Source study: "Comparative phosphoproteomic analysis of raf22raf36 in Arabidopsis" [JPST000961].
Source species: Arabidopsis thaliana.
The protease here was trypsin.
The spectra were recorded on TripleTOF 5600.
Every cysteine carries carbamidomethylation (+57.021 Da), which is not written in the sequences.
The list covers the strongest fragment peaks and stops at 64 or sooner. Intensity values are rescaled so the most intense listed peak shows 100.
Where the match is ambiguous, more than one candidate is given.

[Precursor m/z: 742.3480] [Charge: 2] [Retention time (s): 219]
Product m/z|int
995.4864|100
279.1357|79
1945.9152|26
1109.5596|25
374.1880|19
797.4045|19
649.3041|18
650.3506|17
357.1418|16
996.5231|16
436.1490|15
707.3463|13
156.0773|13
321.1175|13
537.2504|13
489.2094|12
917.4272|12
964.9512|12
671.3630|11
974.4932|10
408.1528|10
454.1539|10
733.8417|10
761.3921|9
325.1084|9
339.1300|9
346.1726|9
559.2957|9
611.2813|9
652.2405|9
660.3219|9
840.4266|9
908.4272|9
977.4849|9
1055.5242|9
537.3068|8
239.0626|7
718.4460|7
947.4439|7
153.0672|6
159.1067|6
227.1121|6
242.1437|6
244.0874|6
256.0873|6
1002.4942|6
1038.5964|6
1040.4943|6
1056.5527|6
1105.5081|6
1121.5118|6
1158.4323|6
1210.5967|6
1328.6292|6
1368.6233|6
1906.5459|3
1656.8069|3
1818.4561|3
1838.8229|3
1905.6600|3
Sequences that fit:
- EGSTNPTFLYFAH	0.99
Modifications: none; Theoretical neutral mass: 1482.6779 Da; Share of listed intensity explained: 36%; Bonds covered: 9 of 12; Neutral mass: 1482.681 Da; Residues the ladder does not order: E1-G2, P6-T7, F8-L9
Fragment assignments:
156.0773,y1
227.1121,y2
374.1880,y3
537.2504,y4
797.4045,y6
995.4864,y8
1109.5596,y9
1210.5967,y10
649.3041,y11^2+
947.4439,b9
1328.6292,b12
977.4849,y8-H2O
357.1418,b4-H2O
733.8417,prec-NH3^2+